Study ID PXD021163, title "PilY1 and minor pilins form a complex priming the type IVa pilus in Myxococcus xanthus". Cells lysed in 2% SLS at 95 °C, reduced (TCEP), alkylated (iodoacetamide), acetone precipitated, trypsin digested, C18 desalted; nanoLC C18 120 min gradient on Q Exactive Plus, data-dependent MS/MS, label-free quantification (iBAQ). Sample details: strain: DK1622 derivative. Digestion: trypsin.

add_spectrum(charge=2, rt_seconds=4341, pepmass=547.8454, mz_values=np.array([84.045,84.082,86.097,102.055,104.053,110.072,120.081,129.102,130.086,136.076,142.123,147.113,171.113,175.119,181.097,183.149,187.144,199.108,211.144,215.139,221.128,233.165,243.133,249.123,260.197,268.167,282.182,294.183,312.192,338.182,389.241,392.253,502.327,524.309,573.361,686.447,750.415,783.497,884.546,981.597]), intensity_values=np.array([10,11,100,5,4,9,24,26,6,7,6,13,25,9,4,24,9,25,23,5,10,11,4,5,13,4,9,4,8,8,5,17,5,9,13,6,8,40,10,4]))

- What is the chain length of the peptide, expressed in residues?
  10 residues in total.

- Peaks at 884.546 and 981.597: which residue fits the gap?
  The residue matching the gap of 97.051 is proline (P), residue mass 97.053.

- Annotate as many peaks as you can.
  86.097 -> imm L/I, 783.497 -> y7, 129.102 -> y1-H2O, 199.108 -> int. PT, 171.113 -> int. PT-CO, 183.149 -> a2, 211.144 -> b2, 392.253 -> y7(2+), 147.113 -> y1, 260.197 -> y2, 573.361 -> y5, 84.082 -> imm K-NH3, 884.546 -> y8, 84.045 -> imm E-H2O, 524.309 -> int. PIAIE, 282.182 -> int. PIA, 312.192 -> b3, 130.086 -> y1-NH3, 686.447 -> y6, 215.139 -> int. IE-CO, 389.241 -> y3, 102.055 -> imm E, 502.327 -> y4, 243.133 -> int. IE, 181.097 -> int. PT-H2O, 294.183 -> b3-H2O, 981.597 -> y9

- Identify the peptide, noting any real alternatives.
  LPTPIAIELK, secure

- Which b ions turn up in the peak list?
  b2 and b3.

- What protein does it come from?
  2-aminomuconate deaminase (MXAN_0920, Q1DDU2), residues 126 to 135.

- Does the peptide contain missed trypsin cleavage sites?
  None present.

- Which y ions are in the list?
  y1, y2, y3, y4, y5, y6, y7, y8 and y9.